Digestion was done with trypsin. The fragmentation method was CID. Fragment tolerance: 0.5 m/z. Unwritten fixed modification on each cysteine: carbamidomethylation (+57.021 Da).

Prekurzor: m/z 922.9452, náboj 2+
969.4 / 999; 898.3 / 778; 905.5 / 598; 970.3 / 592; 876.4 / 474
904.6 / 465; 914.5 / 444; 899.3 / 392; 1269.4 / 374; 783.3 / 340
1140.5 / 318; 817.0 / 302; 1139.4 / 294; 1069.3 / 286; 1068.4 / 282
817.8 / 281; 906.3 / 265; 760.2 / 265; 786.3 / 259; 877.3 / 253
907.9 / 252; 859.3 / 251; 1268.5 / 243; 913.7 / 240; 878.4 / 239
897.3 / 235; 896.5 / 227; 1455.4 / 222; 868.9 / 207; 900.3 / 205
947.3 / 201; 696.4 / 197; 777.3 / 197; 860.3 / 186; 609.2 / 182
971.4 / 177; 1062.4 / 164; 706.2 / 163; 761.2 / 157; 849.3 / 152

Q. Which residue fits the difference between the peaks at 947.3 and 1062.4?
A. Delta = 115.1; match: aspartate (D) (residue mass 115.0).

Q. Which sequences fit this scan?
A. QYVWEAVADSSSYAIR 99%

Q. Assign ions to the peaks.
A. y9 969.4 | y8 898.3 | y9+i 970.3 | b7 876.4 | y8+i 899.3 | y7 783.3 | y11 1139.4 | y10 1068.4 | b6-NH3 760.2 | b7+i 877.3 | b7-NH3 859.3 | y12 1268.5 | precursor-H2O^2 913.7 | b8 947.3 | y6 696.4 | b6 777.3 | y5 609.2 | b9 1062.4 | b5 706.2 | b6-NH3+i 761.2

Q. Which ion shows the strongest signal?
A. You are looking at y9 at m/z 969.4, which corresponds to the last 9 residues (ADSSSYAIR), charge 1+.

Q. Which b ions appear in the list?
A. b5, b6, b7, b8 and b9.